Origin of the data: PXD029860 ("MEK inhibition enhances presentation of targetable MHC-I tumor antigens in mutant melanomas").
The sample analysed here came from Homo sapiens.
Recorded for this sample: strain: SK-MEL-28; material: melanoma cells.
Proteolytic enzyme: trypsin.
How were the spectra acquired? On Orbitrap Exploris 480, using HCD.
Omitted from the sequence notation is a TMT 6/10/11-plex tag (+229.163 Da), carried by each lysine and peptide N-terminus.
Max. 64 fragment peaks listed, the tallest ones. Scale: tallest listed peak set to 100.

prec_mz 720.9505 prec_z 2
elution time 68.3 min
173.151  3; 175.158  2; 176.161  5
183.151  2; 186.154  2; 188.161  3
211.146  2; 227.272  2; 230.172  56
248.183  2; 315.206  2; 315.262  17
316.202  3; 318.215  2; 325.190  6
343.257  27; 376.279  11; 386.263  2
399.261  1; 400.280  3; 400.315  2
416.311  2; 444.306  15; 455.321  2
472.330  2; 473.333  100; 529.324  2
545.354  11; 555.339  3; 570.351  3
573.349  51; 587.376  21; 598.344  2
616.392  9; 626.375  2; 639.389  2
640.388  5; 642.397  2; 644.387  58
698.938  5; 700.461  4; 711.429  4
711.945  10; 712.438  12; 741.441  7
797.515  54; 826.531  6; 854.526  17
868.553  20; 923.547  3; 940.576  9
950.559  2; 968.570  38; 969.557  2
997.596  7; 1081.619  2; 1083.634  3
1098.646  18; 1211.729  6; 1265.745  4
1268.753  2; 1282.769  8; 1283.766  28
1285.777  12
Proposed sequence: LTEAPLNPK - high
Mods: only the fixed ones; Elemental formula: C60[13C]8H115N13[15N]2O18; Mass error: +7.7 ppm; Matched intensity: 83%; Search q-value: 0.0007; Termini: one end was not made by the enzyme; Stretches of unproven order: none
Explained peaks:
- 183.151: internal PL-CO
- 211.146: internal PL
- 230.172: intact tag
- 315.262: a1
- 325.190: internal PLN
- 343.257: b1
- 376.279: y1
- 399.261: y5++
- 416.311: a2
- 444.306: b2
- 455.321: y2-H2O
- 473.333: y2
- 545.354: a3
- 555.339: b3-H2O
- 570.351: y3-NH3
- 573.349: b3
- 587.376: y3
- 616.392: a4
- 626.375: b4-H2O
- 644.387: b4
- 700.461: y4
- 711.945: precursor-H2O++
- 712.438: precursor-NH3++
- 741.441: b5
- 797.515: y5
- 826.531: a6
- 854.526: b6
- 868.553: y6
- 940.576: a7
- 950.559: b7-H2O
- 968.570: b7
- 997.596: y7
- 1081.619: y8-NH3
- 1098.646: y8